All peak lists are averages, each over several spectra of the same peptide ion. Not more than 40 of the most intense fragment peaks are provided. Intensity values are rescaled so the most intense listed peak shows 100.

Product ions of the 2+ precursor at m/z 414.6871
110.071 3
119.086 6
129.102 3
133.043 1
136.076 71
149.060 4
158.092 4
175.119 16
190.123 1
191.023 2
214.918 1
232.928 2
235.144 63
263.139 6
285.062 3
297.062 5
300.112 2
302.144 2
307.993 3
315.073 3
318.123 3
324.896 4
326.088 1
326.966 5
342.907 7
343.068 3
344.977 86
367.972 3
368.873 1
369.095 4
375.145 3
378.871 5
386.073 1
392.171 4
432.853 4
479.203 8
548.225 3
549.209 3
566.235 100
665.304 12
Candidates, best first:
#1 YVSSGC(+57.02)R: 0.99
Mods: carbamidomethylation on C6
Elemental formula: C33H53N11O12S
Theoretical neutral mass: 827.3596 Da
Bond coverage: 5 of 6
Organism: Homo sapiens
Residues whose order the peaks leave open: G5-C6
Assignments: 566.235 y5, 136.076 Imm-Y, 235.144 a2, 175.119 y1, 665.304 y6, 479.203 y4, 263.139 b2, 158.092 y1-NH3, 392.171 y3, 549.209 y5-NH3, 318.123 y2-NH3, 548.225 y5-H2O, 375.145 y3-NH3, 133.043 Imm-C(cam)

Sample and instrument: The sample analysed here came from Homo sapiens. For these spectra the fragmentation method was HCD.